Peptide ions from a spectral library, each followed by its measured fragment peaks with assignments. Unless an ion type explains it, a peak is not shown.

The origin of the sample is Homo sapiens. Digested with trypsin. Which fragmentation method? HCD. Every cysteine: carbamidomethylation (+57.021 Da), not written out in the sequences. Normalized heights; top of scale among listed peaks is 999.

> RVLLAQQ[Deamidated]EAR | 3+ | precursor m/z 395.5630
157.11 38 y1-18
158.09 89 y1-17
175.12 279 y1
200.10 40 internal-AQ
228.18 46 a2
229.13 73 y2-17
246.16 498 y2
256.18 89 b2
307.65 115 y5-18^2
341.27 210 a3
357.19 82 y3-18
369.26 618 b3
375.20 237 y3
454.35 441 a4
482.34 999 b4
486.23 115 y4-18
504.24 411 y4
525.39 217 a5
553.38 374 b5
614.29 81 y5-18
615.27 291 y5-17
632.30 144 y5
681.44 65 b6
703.33 55 y6
Conf.: firm, 99%

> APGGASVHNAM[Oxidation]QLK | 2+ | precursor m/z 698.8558
141.10 239 a2
147.11 105 y1
169.10 113 b2
283.14 251 b4
354.18 140 b5
388.25 80 y3
522.27 115 y9^2
569.26 296 b12^2
582.81 82 y12-64^2
586.30 85 y11^2
614.81 327 y12^2
631.34 468 y13-64^2
663.34 582 y13^2
666.86 999 precursor-64^2
677.33 122 b8
689.85 100 precursor-18^2
690.35 112 precursor-17^2
720.37 135 y6
793.43 135 y7-64
857.44 432 y7
1043.53 320 y9
1164.62 111 y12-64
1228.62 232 y12
Conf.: firm, 99%